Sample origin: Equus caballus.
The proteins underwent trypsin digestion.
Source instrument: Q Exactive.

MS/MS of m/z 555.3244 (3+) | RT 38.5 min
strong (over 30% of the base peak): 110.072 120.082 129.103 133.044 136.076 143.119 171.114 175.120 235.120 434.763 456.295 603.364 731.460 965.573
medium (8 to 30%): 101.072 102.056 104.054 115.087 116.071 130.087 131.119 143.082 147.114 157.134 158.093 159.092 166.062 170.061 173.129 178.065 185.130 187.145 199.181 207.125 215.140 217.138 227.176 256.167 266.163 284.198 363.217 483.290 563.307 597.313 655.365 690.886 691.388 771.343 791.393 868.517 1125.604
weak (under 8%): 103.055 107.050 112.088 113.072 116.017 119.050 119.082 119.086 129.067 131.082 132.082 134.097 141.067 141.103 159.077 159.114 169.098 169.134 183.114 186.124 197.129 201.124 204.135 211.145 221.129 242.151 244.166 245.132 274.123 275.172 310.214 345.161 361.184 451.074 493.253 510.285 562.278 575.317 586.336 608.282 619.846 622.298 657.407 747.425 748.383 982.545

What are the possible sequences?
GLIAALC[Carbamidomethyl]PHKFPALR
Confidence in the match: confident
Could also be: nothing close

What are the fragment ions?
110.072 imm(H) | 112.088 imm(R-NH3) | 115.087 int AA-CO | 120.082 imm(F) | 133.044 imm(C(cam)) | 141.103 int PA-CO | 143.082 int AA | 143.119 a2 | 157.134 int IA-CO | 158.093 y1-NH3 | 169.098 int PA | 171.114 b2 | 175.120 y1 | 185.130 int IA | 199.181 int LI-CO | 207.125 int PH-CO | 227.176 int LI | 235.120 int PH | 245.132 int FP | 256.167 int IAA | 266.163 int HK | 274.123 int LC[Carbamidomethyl] | 284.198 b3 | 345.161 int ALC[Carbamidomethyl] | 363.217 int PHK | 434.763 y7²⁺ | 456.295 y4 | 483.290 y8²⁺ | 510.285 int PHKF | 563.307 y9²⁺ | 586.336 y5-NH3 | 603.364 y5 | 619.846 y10²⁺ | 655.365 y11²⁺ | 690.886 y12²⁺ | 691.388 y12²⁺+i | 731.460 y6 | 747.425 y13²⁺ | 868.517 y7 | 965.573 y8 | 1125.604 y9

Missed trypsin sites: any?
The count is 1, after K10.

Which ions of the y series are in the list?
y1, y4, y5, y6, y7, y8, y9, y10, y11, y12 and y13.

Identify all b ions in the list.
b2 and b3.